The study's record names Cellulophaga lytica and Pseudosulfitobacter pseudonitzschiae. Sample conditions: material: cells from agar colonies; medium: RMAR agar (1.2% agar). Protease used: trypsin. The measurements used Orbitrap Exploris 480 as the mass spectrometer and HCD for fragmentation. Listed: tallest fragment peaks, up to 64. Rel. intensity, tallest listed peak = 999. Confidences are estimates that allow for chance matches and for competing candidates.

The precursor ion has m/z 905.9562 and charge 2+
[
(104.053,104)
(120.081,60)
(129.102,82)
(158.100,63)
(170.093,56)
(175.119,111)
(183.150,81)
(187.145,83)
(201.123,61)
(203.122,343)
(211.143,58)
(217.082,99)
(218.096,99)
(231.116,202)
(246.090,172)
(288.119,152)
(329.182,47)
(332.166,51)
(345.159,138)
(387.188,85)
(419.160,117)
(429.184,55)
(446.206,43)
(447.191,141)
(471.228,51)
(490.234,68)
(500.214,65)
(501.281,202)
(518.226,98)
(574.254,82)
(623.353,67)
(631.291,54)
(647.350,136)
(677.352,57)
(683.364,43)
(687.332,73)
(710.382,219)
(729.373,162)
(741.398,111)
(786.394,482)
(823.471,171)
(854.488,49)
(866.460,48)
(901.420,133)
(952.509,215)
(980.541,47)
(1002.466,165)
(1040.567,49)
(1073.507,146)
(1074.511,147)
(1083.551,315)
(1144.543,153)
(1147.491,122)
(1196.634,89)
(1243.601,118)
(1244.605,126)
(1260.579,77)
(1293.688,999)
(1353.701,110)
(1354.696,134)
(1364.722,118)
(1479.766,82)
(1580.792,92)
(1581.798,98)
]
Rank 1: MVTDAPIMEISSTFIR (confidence 0.99)
Modifications: none; Formula: C79H131N19O25S2; Calculated monoisotopic mass: 1809.9005 Da; Precursor mass error: -1.5 ppm; Share of listed intensity explained: 54%; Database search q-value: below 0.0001; Protein match: Probable nicotinate-nucleotide adenylyltransferase (nadD, F0RAS6); Protein's organism: Cellulophaga lytica; Precursor neutral mass: 1809.898 Da; Stretches of unproven order: M1-V2, S12-I15
Interpreted peaks:
[
(104.053,104) Imm-M
(120.081,60) Imm-F
(129.102,82) unknown
(158.100,63) unknown
(170.093,56) unknown
(175.119,111) y1
(183.150,81) internal PI-CO
(187.145,83) unknown
(201.123,61) internal VT
(203.122,343) a2
(211.143,58) internal PI
(217.082,99) internal TD
(218.096,99) unknown
(231.116,202) b2
(246.090,172) unknown
(288.119,152) internal TDA
(329.182,47) unknown
(332.166,51) b3
(345.159,138) unknown
(387.188,85) internal VTDA
(419.160,117) unknown
(429.184,55) b4-H2O
(446.206,43) unknown
(447.191,141) b4
(471.228,51) internal PIME
(490.234,68) a5
(500.214,65) b5-H2O
(501.281,202) unknown
(518.226,98) b5
(574.254,82) unknown
(623.353,67) y5
(631.291,54) unknown
(647.350,136) y11 2+
(677.352,57) unknown
(683.364,43) unknown
(687.332,73) unknown
(710.382,219) y6
(729.373,162) unknown
(741.398,111) unknown
(786.394,482) unknown
(823.471,171) y7
(854.488,49) unknown
(866.460,48) unknown
(901.420,133) unknown
(952.509,215) y8
(980.541,47) unknown
(1002.466,165) unknown
(1040.567,49) unknown
(1073.507,146) unknown
(1074.511,147) unknown
(1083.551,315) y9
(1144.543,153) unknown
(1147.491,122) unknown
(1196.634,89) y10
(1243.601,118) unknown
(1244.605,126) unknown
(1260.579,77) unknown
(1293.688,999) y11
(1353.701,110) unknown
(1354.696,134) unknown
(1364.722,118) y12
(1479.766,82) y13
(1580.792,92) y14
(1581.798,98) y14 iso1
]
Further peaks fit a co-eluting peptide: NMVTGAAQMDGAILVVAATDGPMPQTR (3+), giving 246.090 b2 | 345.159 b3 | 446.206 b4 | 501.281 y4 | 729.373 y6 | 786.394 y7 | 901.420 y8 | 1002.466 y9 | 1073.507 y10 | 1144.543 y11 | 1147.491 b12 | 1260.579 b13